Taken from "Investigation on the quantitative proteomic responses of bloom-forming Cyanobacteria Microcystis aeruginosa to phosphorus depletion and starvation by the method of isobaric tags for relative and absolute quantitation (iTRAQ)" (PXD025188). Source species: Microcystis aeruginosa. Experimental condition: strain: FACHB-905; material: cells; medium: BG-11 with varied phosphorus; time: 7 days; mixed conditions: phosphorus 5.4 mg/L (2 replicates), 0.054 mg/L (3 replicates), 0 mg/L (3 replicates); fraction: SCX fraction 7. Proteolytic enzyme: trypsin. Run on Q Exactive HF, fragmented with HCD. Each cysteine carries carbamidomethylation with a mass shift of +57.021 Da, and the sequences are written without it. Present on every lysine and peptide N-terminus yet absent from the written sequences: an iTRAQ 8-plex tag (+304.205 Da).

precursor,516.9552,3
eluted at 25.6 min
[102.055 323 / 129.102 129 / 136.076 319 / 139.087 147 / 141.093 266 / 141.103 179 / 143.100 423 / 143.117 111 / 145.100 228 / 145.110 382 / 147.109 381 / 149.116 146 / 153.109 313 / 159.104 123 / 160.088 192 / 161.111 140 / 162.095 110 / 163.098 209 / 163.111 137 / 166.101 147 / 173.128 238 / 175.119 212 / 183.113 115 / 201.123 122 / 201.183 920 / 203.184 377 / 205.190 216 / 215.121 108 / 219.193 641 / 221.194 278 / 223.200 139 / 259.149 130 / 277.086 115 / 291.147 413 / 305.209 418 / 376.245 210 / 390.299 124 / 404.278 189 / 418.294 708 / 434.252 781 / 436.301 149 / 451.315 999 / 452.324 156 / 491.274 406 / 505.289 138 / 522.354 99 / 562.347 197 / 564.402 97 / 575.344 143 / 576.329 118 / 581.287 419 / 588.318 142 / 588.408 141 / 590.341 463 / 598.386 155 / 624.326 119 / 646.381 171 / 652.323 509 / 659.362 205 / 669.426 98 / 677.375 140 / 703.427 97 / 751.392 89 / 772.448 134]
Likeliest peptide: EM(ox)AVEAFK
Match confidence: 99%
Formula: C55[13C]14H113N15[15N]2O20S
Precursor error: -2.7 ppm
Share of listed intensity explained: 24%
Protein's organism: Microcystis aeruginosa
Labelled peaks: 451.315 -> y1, 434.252 -> b1, 652.323 -> b3, 581.287 -> b2, 305.209 -> tag ion, 102.055 -> immonium E, 598.386 -> y2, 624.326 -> a3, 669.426 -> y3, 751.392 -> b4